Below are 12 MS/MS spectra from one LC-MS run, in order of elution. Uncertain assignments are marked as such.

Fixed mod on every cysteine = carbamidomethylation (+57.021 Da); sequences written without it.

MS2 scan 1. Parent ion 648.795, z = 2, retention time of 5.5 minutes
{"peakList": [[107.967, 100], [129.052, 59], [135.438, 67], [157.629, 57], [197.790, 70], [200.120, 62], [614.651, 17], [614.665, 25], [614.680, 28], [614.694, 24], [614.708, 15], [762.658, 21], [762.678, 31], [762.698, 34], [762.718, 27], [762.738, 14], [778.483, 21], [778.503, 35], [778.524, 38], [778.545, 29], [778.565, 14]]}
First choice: no peptide assigned

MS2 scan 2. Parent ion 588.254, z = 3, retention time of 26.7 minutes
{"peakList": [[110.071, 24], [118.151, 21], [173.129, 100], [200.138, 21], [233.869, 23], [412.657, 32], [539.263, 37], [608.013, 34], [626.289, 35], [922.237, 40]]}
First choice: no confident match

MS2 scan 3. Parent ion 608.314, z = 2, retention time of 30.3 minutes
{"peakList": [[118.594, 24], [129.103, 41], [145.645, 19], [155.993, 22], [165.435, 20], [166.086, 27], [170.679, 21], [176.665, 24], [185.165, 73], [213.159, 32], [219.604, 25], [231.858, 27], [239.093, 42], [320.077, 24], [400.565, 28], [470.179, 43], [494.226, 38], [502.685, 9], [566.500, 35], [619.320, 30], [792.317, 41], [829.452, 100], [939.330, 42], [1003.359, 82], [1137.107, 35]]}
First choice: IVFMQFLNGF (low)
Fragment assignments: y1 (166.086) | b2 (213.159) | b5 (619.320) | a2 (185.165)

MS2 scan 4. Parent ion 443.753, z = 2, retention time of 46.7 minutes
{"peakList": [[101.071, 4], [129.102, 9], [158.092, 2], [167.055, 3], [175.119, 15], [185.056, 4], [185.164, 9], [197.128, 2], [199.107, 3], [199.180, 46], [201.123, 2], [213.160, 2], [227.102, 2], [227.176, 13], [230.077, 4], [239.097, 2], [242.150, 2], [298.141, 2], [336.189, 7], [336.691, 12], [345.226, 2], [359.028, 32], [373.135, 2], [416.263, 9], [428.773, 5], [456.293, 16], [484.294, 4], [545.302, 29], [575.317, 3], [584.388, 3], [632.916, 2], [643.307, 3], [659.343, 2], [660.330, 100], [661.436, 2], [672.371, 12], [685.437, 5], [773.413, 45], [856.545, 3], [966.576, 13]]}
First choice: ILDEQLR (high)
Fragment assignments: y1 (175.119) | y3 (416.263) | y4 (545.302) | y5 (660.330) | y6 (773.413) | b2 (227.176) | y1-17 (158.092) | y5-17 (643.307) | a2 (199.180) | QL internal (242.150) | DEQ internal (373.135) | immonium Q (101.071)

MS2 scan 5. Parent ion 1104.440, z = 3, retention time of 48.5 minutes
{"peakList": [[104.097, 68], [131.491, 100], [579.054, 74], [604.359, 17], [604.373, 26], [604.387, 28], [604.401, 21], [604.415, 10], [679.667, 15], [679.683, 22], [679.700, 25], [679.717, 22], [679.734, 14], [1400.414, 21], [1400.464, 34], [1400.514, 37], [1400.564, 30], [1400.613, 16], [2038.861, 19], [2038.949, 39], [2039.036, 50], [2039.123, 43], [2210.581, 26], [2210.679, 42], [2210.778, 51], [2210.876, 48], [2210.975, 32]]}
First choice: no confident match

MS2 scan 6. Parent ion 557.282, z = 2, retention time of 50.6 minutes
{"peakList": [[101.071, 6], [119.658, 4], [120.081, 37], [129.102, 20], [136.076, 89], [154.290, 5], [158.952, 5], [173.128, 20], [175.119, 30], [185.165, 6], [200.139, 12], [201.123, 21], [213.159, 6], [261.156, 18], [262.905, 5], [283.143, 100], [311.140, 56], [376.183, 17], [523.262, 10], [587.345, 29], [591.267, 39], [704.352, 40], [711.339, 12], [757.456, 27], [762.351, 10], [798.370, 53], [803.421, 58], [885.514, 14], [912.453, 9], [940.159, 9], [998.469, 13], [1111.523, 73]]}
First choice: YFVISQDNK (high)
Fragment assignments: y2 (261.156) | y3 (376.183) | y5 (591.267) | y6 (704.352) | y7 (803.421) | b2 (311.140) | y1-18 (129.102) | a2 (283.143) | IS-28 internal (173.128) | VI-28 internal (185.165) | IS internal (201.123) | VI internal (213.159) | immonium Q (101.071) | immonium F (120.081) | immonium Y (136.076)

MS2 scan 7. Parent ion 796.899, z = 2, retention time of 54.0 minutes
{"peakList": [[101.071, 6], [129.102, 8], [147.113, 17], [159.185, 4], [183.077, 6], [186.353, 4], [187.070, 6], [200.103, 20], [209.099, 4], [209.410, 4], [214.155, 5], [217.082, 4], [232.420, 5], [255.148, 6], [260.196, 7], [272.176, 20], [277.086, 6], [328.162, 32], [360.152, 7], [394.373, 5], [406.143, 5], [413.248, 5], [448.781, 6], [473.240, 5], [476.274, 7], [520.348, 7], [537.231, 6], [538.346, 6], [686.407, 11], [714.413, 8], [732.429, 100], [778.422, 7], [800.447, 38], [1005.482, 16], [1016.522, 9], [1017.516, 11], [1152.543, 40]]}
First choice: AQQIFSGADDNVTVK (high)
Fragment assignments: y1 (147.113) | y10 (1005.482) | y11 (1152.543) | b2 (200.103) | b3 (328.162) | y1-18 (129.102) | b2-17 (183.077) | immonium Q (101.071)

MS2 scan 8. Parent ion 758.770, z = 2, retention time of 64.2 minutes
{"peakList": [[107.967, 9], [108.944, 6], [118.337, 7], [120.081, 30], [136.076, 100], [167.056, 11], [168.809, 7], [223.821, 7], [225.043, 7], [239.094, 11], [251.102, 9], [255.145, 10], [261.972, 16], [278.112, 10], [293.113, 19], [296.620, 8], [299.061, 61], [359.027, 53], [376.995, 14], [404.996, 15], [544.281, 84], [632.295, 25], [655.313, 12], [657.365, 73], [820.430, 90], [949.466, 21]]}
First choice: unknown

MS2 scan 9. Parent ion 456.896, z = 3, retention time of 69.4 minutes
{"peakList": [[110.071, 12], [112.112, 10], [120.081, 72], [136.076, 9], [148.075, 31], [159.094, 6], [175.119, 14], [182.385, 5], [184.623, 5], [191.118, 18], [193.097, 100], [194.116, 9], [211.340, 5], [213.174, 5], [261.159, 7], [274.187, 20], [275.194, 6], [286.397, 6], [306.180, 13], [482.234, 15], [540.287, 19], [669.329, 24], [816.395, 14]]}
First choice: unidentified

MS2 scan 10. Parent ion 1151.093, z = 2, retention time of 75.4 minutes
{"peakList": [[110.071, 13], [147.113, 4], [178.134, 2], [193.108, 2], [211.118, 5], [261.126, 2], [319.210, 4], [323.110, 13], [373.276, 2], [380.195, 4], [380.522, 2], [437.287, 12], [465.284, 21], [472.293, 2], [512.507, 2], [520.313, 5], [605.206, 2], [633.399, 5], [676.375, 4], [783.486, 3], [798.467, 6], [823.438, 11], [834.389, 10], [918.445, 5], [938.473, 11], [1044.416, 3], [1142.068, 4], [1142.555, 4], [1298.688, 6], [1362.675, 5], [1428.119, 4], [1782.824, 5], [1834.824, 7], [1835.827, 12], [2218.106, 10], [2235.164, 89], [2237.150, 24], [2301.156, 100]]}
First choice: unidentified

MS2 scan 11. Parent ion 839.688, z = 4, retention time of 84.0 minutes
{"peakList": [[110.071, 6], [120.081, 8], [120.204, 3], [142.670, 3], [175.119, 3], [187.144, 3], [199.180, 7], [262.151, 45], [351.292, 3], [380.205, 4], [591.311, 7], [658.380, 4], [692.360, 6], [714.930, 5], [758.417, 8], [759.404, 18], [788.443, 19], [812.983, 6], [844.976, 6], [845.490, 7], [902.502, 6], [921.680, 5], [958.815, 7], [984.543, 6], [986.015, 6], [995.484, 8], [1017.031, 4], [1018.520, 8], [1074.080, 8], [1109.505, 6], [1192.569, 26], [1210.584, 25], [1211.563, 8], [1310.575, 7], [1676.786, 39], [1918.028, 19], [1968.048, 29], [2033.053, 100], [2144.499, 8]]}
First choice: not identified

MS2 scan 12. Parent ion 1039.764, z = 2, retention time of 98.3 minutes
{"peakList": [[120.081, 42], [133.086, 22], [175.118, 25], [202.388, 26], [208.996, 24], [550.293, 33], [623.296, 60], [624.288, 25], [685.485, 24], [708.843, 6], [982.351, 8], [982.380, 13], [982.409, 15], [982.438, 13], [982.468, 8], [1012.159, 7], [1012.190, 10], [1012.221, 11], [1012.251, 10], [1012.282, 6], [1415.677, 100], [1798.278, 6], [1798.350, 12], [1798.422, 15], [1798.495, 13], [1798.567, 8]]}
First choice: no reliable match

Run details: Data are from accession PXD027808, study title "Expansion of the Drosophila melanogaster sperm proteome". Source organism: Drosophila melanogaster. Sample details: strain: w1118; material: sperm from seminal vesicles; time: 7 days old; medium: cornmeal medium. The digest was prepared with trypsin. These spectra were measured on Q Exactive.